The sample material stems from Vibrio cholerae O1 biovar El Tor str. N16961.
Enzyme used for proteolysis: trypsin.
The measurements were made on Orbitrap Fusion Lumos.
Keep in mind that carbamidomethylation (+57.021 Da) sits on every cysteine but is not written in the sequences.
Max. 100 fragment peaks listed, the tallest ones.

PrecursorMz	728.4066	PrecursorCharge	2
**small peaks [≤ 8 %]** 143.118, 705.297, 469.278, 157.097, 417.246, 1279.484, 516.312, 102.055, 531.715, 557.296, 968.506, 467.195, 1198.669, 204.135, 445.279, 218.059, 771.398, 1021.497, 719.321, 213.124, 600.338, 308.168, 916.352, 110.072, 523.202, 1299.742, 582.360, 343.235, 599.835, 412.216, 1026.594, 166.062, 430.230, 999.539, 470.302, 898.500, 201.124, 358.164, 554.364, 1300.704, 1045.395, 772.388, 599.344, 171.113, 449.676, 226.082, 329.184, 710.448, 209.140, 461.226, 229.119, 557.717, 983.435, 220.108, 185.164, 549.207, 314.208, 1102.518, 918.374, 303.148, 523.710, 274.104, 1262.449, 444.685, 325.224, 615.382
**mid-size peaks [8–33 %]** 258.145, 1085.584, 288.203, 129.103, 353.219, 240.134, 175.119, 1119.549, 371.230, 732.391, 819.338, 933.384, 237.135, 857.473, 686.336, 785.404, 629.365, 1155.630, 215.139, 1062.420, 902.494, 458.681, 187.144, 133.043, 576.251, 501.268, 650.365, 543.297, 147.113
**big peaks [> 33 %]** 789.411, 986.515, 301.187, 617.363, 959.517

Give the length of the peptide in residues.
The peptide has 14 residues.

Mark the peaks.
- immonium E, 102.06
- a2, 129.10
- y1, 147.11
- b2, 157.10
- y2, 204.14
- b3-H2O, 240.13
- b3, 258.15
- y3, 301.19
- int VTL, 314.21
- int KAE, 329.18
- a4, 343.24
- b4-H2O, 353.22
- int VEE, 358.16
- b4, 371.23
- y4-H2O, 412.22
- y4, 430.23
- b9-H2O++, 469.28
- b5, 470.30
- y5, 501.27
- y10++, 543.30
- b6, 599.34
- y11++, 599.84
- y11++ isotope, 600.34
- y6, 629.37
- y12++, 650.37
- y8, 857.47
- y9-H2O, 968.51
- y9, 986.52
- b10, 1026.59
- y10, 1085.58
- b11, 1155.63
- y11, 1198.67

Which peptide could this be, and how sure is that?
GVTLVEEVKAEPGK
Est. probability: 99%